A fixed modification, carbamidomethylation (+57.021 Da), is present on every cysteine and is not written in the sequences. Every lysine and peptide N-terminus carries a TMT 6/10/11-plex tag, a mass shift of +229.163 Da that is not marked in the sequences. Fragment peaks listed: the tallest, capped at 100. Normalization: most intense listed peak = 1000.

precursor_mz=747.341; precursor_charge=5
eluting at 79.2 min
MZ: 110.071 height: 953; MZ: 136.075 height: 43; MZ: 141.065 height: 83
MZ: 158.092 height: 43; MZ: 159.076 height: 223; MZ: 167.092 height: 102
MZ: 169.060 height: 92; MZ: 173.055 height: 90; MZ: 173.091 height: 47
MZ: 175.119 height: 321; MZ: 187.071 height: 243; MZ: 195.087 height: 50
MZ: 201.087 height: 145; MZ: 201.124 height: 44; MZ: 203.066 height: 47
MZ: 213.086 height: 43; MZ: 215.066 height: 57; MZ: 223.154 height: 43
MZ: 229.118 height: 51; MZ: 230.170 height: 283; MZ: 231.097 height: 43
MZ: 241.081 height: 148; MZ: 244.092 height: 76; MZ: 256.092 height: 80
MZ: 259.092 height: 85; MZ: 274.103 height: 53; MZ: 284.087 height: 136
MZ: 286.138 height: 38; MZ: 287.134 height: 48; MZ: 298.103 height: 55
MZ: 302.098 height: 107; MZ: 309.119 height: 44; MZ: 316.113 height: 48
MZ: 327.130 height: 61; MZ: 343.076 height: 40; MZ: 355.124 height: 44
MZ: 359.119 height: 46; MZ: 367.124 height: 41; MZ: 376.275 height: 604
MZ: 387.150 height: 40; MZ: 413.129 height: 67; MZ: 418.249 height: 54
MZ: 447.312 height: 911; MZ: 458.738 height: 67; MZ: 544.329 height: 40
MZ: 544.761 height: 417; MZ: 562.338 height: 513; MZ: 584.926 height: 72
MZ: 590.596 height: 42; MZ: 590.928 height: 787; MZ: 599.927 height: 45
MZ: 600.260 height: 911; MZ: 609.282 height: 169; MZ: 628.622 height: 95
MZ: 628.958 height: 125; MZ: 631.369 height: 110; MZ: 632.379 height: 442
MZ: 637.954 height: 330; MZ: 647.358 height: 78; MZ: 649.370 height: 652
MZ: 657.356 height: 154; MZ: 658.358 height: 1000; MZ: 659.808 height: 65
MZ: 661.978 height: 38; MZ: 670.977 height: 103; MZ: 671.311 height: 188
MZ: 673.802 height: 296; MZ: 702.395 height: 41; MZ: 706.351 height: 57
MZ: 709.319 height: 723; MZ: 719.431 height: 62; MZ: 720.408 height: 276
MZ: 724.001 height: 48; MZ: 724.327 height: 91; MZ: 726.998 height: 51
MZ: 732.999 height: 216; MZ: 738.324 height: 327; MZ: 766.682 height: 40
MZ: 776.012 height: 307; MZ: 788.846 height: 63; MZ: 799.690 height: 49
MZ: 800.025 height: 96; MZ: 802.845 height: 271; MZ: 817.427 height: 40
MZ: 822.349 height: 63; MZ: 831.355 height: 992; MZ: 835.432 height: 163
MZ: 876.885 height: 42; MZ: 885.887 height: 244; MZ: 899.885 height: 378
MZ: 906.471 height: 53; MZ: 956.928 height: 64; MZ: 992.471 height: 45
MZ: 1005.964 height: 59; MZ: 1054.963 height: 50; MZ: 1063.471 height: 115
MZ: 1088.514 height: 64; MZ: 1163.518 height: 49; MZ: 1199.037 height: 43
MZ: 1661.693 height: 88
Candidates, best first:
1. SRGEQEGDEEEEGHIVDAEAEEGDADASDAK - high, 99%
Modified residues: only the fixed ones; Chemical formula: C144[13C]8H236N40[15N]2O67; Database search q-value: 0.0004; Order taken from the database: S1-E6, G7-D8, E21-D24
Fragment matches: imm(H) = 110.071, int AS-H2O = 141.065, int AS = 159.076, int GH-CO = 167.092, int GE-H2O = 169.060, int GD = 173.055, int AE-CO = 173.091, int GE = 187.071, int GH = 195.087, int AE = 201.087, int SD = 203.066, tag ion = 230.170, int EE-CO = 231.097, int EE-H2O = 241.081, int GDA = 244.092, int DAS-H2O = 256.092, int EE = 259.092, int DAS = 274.103, int EGD-H2O = 284.087, int VDA = 286.138, int EEG-H2O = 298.103, int EGD = 302.098, int EEG = 316.113, int GDAD = 359.119, y(1) = 376.275, int EQE = 387.150, y(2) = 447.312, b(6)^2 = 458.738, y(3)-H2O = 544.329, b(8)^2 = 544.761, y(3) = 562.338, b(14)^3 = 600.260, b(9)^2 = 609.282, b(15)^3 = 637.954, y(4) = 649.370, b(16)^3 = 670.977, b(16)^3 isotope = 671.311, b(10)^2 = 673.802, y(5)-H2O = 702.395, b(17)^3 = 709.319, y(5) = 720.408, b(18)^3 = 732.999, b(11)^2 = 738.324, b(19)^3 = 776.012, b(20)^3 = 799.690, b(20)^3 isotope = 800.025, b(12)^2 = 802.845, y(6)-H2O = 817.427, b(13)-H2O^2 = 822.349, b(13)^2 = 831.355, y(6) = 835.432, b(14)^2 = 899.885, y(7) = 906.471, b(16)^2 = 1005.964, b(17)-NH3^2 = 1054.963, b(17)^2 = 1063.471, b(8) = 1088.514, b(19)^2 = 1163.518, b(20)^2 = 1199.037, b(13) = 1661.693

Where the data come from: Organism(s): Homo sapiens. Digestion protease: trypsin. MS used: Q Exactive.